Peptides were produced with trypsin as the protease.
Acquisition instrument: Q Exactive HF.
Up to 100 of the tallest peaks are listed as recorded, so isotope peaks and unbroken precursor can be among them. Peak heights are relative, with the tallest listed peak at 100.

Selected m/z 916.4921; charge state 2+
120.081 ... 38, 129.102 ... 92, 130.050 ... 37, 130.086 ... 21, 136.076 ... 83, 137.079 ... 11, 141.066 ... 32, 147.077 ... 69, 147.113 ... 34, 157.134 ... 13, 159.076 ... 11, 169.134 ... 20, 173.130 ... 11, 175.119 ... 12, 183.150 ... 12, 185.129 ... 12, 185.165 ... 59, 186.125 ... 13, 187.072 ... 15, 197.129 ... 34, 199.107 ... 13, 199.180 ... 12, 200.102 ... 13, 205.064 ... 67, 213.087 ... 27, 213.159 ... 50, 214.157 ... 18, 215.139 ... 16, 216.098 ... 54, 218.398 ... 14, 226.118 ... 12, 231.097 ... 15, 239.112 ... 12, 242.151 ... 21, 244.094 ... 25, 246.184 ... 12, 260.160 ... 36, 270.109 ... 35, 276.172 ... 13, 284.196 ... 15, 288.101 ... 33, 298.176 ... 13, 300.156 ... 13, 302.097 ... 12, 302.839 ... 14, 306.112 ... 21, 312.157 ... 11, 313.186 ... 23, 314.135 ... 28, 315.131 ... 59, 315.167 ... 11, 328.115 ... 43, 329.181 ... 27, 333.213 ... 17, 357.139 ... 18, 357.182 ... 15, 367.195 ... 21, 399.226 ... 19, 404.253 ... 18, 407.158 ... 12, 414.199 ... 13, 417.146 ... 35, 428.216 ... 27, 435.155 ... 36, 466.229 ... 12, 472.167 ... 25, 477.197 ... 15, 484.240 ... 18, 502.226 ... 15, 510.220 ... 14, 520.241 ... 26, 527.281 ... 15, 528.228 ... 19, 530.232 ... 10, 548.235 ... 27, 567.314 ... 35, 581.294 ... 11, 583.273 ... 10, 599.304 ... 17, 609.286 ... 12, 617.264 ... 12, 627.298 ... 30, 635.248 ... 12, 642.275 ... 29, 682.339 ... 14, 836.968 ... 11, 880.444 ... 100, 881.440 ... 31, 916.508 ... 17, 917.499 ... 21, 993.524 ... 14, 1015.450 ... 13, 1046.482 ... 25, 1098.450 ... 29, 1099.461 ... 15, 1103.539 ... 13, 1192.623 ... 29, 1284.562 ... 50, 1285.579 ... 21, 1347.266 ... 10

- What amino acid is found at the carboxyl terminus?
  Lysine [K].

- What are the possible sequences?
  VIADQIAQLPTDYASVK
Assignment confidence: 99%

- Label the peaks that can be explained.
    129.102 y1-H2O
  130.086 y1-NH3
  136.076 immonium Y
  137.079 immonium Y iso1
  147.113 y1
  185.165 a2
  213.159 b2
  246.184 y2
  284.196 b3
  300.156 internal IAD
  313.186 internal QIA
  314.135 internal PTD
  315.131 internal ADQ
  333.213 y3
  399.226 b4
  404.253 y4
  428.216 internal IADQ
  477.197 internal PTDY
  527.281 b5
  548.235 internal PTDYA
  567.314 y5
  682.339 y6
  880.444 y8
  993.524 y9
  1192.623 y11

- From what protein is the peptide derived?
  ATP synthase subunit gamma (IFM46972_02603, A0A8H3NCV1, Aspergillus udagawae), residues 166 to 182 (shared; other genes: 5).

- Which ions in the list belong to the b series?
  b2, b3, b4 and b5.

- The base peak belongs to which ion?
  The identity of the m/z 880.444 peak is y8: the last 8 residues (PTDYASVK), charge 1+.